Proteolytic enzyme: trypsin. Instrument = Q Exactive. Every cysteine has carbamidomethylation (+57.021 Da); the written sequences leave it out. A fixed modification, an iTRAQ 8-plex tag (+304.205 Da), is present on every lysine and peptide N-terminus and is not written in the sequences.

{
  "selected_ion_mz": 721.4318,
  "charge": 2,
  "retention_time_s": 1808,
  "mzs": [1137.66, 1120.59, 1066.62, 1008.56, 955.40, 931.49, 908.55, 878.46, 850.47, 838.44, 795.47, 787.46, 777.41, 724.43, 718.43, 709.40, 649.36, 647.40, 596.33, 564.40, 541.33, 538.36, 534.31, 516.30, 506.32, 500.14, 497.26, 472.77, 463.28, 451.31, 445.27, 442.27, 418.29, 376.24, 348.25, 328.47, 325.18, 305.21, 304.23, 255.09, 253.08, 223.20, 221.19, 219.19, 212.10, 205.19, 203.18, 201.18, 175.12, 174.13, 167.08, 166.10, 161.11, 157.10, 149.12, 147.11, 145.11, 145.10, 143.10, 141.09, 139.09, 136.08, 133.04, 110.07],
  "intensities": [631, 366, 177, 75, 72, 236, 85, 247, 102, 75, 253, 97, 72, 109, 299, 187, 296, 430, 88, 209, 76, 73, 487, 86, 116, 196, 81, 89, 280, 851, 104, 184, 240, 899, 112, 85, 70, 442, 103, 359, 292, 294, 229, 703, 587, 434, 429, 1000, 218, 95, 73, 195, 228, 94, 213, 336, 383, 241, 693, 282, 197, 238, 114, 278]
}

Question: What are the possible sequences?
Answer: ASALACLK, firm

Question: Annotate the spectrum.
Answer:
451.31  y1 +K
564.40  y2 +L
724.43  y3 +C
795.47  y4 +A
908.55  y5 +L
1066.62  y7 +SA
376.24  b1 +A
463.28  b2 +S
534.31  b3 +A
647.40  b4 +L
718.43  b5 +A
878.46  b6 +C
445.27  b2-H2O
516.30  b3-H2O
348.25  a1
506.32  a3
850.47  a6
133.04  immonium C(cam)
305.21  whole tag

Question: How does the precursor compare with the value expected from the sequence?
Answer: Calculated m/z: 721.4365; error: -6.5 ppm.